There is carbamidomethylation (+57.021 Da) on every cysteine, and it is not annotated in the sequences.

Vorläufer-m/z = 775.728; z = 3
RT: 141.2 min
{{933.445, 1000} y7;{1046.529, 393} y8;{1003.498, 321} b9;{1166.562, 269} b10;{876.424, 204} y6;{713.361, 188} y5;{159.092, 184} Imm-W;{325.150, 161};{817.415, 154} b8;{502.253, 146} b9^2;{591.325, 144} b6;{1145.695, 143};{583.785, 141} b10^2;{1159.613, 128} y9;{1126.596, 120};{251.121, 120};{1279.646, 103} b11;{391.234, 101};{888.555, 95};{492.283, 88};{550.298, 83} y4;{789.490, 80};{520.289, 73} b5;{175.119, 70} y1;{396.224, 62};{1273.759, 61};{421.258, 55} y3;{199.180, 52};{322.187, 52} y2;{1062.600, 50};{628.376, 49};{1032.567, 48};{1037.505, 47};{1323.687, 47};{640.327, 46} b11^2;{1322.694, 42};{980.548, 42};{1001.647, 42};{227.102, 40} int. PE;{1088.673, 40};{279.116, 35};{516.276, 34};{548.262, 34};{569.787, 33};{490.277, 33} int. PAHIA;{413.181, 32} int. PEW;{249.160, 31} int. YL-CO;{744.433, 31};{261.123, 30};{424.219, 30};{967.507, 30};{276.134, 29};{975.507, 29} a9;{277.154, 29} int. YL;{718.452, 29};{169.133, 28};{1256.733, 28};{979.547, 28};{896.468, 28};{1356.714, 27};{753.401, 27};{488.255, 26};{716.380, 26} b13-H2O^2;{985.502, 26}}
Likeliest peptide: TPAHIAPEWYLLGYYEVFR (0.99)
Modifications: none
Calculated monoisotopic mass: 2324.1630 Da
Backbone bonds with an ion: 13 of 18
From protein: Cytochrome b (petB, O66459)
Protein positions: 289-307
Species: Aquifex aeolicus
Order taken from the database: T1-I5, P7-E8

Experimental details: Organism: Aquifex aeolicus. The sample: strain: VF5; material: cells; medium: SME mineral medium with thiosulfate under H2/CO2; time: late exponential phase; extract: total protein extract (5% SDS), S-Trap digestion. Cleavage enzyme: trypsin. The spectra come from Q Exactive, and fragmentation was by HCD.